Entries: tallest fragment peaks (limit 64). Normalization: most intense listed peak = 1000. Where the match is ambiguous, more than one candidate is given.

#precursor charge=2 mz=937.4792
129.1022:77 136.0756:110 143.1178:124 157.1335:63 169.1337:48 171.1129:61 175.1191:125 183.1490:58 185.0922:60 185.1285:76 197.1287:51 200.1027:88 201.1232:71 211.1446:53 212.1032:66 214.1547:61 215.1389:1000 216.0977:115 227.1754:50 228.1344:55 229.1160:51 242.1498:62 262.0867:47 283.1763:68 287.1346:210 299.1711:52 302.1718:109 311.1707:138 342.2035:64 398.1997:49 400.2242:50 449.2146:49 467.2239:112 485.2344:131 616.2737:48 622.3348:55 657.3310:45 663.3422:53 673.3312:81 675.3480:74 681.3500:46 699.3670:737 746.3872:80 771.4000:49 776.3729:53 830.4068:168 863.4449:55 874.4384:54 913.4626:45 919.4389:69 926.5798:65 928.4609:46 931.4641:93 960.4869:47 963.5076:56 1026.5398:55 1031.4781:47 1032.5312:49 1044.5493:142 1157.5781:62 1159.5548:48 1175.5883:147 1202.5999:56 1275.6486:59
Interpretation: SQAIFGAAQGLMPGGVSSPV (confidence 0.99)
Theoretical neutral mass: 1872.9404 Da | Precursor mass error: +1.8 ppm | Matched intensity: 66% | Backbone bonds with an ion: 11 of 19 | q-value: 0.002 | Precursor neutral mass: 1872.944 Da
Assigned peaks:
| m/z | ion |
|---|---|
| 215.14 | y2 +PV |
| 302.17 | y3 +S |
| 699.37 | y8 |
| 830.41 | y9 +M |
| 216.10 | b2 +SQ |
| 287.13 | b3 +A |
| 400.22 | b4 +I |
| 675.35 | b7 +FGA |
| 746.39 | b8 +A |
| 874.44 | b9 +Q |
| 931.46 | b10 +G |
| 1044.55 | b11 +L |
| 1175.59 | b12 +M |
| 197.13 | y2-H2O |
| 681.35 | y8-H2O |
| 657.33 | b7-H2O |
| 913.46 | b10-H2O |
| 1026.54 | b11-H2O |
| 1157.58 | b12-H2O |
| 143.12 | int GL-CO |
| 157.13 | int AI-CO |
| 171.11 | int GL |
| 185.09 | int SP |
| 185.13 | int AI |
| 200.10 | int QA |
| 212.10 | int PGG |
| 299.17 | int QGL |
| 311.17 | int PGGV |
| 485.23 | int PGGVSS |

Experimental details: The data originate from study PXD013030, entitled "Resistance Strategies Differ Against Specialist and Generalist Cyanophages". The protein sample was treated with trypsin for digestion. The measurements used Q Exactive as the mass spectrometer and HCD for fragmentation.